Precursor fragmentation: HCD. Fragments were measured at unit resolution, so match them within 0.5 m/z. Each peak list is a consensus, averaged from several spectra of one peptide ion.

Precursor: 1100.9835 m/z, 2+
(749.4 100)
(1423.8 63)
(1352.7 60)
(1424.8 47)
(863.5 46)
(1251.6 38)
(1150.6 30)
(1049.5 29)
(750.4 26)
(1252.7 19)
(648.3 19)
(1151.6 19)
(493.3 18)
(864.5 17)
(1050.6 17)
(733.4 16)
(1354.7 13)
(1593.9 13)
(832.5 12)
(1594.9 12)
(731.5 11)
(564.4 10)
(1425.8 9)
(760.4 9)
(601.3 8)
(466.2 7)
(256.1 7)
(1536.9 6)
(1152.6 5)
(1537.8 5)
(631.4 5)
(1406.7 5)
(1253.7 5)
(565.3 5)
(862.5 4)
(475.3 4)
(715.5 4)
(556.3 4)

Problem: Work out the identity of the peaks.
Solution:
1423.8 → y14
1352.7 → y13
1424.8 → y14 isotope
863.5 → y8
1251.6 → y12
1150.6 → y11
1049.5 → y10
1252.7 → y12 isotope
648.3 → b6-NH3
1151.6 → y11 isotope
493.3 → y4
864.5 → y8 isotope
1050.6 → y10 isotope
1593.9 → y16
832.5 → b8-NH3
1594.9 → y16 isotope
731.5 → y7-NH3
564.4 → y5
760.4 → b7-H2O
466.2 → a4
1536.9 → y15
1152.6 → b11
1537.8 → y15 isotope
1406.7 → y14-NH3
565.3 → y5 isotope
475.3 → y4-H2O

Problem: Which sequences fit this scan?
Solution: AC[Carbamidomethyl]DFNGLATTTSVDPSAGTC[Carbamidomethyl]R
Certainty: 99%

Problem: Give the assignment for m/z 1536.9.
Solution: For m/z 1536.9, the assignment is y15: the last 15 residues (LATTTSVDPSAGTCR), charge 1+.